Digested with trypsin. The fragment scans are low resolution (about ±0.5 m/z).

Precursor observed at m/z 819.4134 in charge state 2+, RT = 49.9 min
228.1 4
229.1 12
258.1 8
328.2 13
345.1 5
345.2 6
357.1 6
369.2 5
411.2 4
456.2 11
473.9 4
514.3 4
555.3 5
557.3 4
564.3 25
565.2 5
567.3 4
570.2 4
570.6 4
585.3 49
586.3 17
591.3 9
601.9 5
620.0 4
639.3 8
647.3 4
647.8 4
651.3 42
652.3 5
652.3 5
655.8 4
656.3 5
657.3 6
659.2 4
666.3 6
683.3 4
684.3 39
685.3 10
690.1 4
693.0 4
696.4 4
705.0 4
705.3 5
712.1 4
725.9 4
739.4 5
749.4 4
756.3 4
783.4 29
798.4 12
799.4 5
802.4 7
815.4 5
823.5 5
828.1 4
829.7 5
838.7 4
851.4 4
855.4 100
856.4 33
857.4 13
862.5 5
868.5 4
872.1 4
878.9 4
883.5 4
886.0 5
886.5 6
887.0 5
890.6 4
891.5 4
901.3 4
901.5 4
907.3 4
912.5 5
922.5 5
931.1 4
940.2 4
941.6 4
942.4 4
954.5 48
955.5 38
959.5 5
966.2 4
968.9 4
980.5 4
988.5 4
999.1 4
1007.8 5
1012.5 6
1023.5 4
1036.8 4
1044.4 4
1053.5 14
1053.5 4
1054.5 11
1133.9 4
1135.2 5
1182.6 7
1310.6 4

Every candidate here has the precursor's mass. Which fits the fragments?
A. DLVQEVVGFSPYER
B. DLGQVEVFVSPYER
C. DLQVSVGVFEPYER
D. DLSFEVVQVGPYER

Result: A, DLVQEVVGFSPYER. Matched fragment ions of the b and y series: 16 for A, 4 for B, 8 for C and 4 for D.

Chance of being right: 0.99
Fragment assignments:
ion	m/z
y4	564.3
y5 +S	651.3
y6 +F	798.4
y7 +G	855.4
y8 +V	954.5
y9 +V	1053.5
y10 +E	1182.6
y11 +Q	1310.6
b2 +DL	229.1
b3 +V	328.2
b4 +Q	456.2
b5 +E	585.3
b6 +V	684.3
b7 +V	783.4
b5-18	567.3
b6-18	666.3
b8-17	823.5
a5	557.3
a6	656.3
a9	959.5
y4+i	565.2
b5+i	586.3
y5+i	652.3
b6+i	685.3
y6+i	799.4
y7+i	856.4